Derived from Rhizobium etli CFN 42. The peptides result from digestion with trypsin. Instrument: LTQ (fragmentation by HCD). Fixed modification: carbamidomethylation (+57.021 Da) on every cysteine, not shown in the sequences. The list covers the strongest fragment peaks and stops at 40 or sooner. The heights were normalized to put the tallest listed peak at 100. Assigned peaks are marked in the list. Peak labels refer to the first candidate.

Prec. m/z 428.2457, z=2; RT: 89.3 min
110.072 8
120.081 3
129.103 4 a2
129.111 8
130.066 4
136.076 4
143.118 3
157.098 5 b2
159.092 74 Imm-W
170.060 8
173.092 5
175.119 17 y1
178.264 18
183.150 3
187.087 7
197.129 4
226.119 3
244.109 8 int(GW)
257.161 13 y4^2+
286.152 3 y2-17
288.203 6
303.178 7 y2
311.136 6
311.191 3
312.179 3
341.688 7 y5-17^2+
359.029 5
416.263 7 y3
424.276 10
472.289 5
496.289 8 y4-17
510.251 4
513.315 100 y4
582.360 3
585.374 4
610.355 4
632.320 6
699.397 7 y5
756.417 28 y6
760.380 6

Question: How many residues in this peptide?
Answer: Peptide length = 7 residues.

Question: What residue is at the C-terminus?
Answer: Arginine (R).

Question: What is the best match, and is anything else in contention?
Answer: VGWPLQR
Match confidence: high

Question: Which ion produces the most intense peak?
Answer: m/z 513.315: y4, the last 4 residues (PLQR), charge 1+.

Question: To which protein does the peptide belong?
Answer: Acyl-homoserine-lactone synthase (traIa, Q2K2R5), residues 158 to 164.

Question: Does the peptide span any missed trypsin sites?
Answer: None were missed.